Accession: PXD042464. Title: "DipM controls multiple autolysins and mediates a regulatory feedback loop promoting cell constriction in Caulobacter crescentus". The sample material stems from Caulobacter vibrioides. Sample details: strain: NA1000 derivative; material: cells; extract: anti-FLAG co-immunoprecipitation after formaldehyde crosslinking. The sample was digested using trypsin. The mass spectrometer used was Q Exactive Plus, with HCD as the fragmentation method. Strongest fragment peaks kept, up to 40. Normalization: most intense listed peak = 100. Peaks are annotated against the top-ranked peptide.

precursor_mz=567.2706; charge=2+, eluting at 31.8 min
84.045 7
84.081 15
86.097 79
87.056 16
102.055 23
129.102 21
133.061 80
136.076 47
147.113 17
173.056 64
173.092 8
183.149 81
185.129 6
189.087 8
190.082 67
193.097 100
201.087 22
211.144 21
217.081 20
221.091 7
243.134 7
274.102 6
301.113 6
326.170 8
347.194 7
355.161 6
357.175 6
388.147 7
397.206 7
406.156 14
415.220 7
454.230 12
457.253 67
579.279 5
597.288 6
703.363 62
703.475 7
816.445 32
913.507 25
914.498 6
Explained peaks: 133.061 y1 +N | 190.082 y2 +G | 406.156 y4 +SE | 201.087 b2 +EA | 173.056 y2-NH3 | 301.113 y3-H2O | 388.147 y4-H2O | 597.288 b6-H2O | 102.055 a1 | 173.092 a2 | 274.102 SEG internal | 415.220 ALET internal | 84.045 immonium E-H2O | 86.097 immonium L/I | 87.056 immonium N
Interpretation: EALETALSEGN
How sure: highly likely, 90%
Modifications: none
Formula: C46H76N12O21
Calculated mass: 1132.5248 Da
Cleavages seen: 4 of 10
Measured neutral mass: 1132.527 Da
Order taken from the database: E1-A2, L3-L7, S8-E9